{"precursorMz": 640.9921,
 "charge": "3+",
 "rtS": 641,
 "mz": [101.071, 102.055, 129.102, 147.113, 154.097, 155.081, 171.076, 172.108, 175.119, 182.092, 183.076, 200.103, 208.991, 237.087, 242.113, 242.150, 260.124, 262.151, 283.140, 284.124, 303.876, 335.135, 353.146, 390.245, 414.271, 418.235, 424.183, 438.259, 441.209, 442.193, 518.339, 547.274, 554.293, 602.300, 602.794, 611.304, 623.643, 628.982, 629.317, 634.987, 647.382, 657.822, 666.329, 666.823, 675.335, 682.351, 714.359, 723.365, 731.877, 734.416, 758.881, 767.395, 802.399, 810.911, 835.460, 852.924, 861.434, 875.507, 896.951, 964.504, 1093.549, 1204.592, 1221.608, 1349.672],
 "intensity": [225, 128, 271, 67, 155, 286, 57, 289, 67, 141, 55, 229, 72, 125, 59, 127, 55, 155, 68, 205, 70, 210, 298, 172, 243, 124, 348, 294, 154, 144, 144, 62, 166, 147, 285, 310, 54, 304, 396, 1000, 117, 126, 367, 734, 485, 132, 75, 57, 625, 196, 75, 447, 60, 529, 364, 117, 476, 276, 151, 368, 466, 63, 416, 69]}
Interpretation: QATSALQQEETSEKKSR
Assignment confidence: almost certain
Monoisotopic mass: 1919.9548 Da | Mass error: -0.2 ppm | Protein: Myomesin-1 (MYOM1, P52179) | Residues: 225-241 | Species: Homo sapiens | Measured neutral mass: 1919.954 Da | Order not shown by the fragments: none
Peak annotations: {"a_1": 101.071, "immonium E": 102.055, "a_2": 172.108, "y_1": 175.119, "b_2-H2O": 182.092, "b_2-NH3": 183.076, "b_2": 200.103, "ATS-H2O internal": 242.113, "LQ internal": 242.150, "ATS internal": 260.124, "y_2": 262.151, "b_3-H2O": 283.140, "b_3-NH3": 284.124, "y_3": 390.245, "y_7²⁺": 418.235, "b_5-H2O": 441.209, "b_5-NH3": 442.193, "y_4": 518.339, "y_9²⁺": 547.274, "b_6-H2O": 554.293, "y_10-H2O²⁺": 602.300, "y_10-NH3²⁺": 602.794, "y_10²⁺": 611.304, "precursor-H2O³⁺": 634.987, "y_5": 647.382, "y_11-H2O²⁺": 666.329, "y_11-NH3²⁺": 666.823, "y_11²⁺": 675.335, "b_7-H2O": 682.351, "y_12-NH3²⁺": 723.365, "y_12²⁺": 731.877, "y_6": 734.416, "y_13-NH3²⁺": 758.881, "y_13²⁺": 767.395, "y_14-NH3²⁺": 802.399, "y_14²⁺": 810.911, "y_7": 835.460, "y_15-NH3²⁺": 852.924, "y_15²⁺": 861.434, "y_16²⁺": 896.951, "y_8": 964.504, "y_9": 1093.549, "y_10": 1221.608, "y_11": 1349.672}

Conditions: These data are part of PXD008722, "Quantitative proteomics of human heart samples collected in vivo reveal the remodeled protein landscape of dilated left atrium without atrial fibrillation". The sample comes from Homo sapiens. Sample conditions: material: right atrium biopsy; clinical group: mitral valve regurgitation; fraction: 8. The protein sample was treated with trypsin for digestion. Instrument and fragmentation method: Q Exactive, HCD.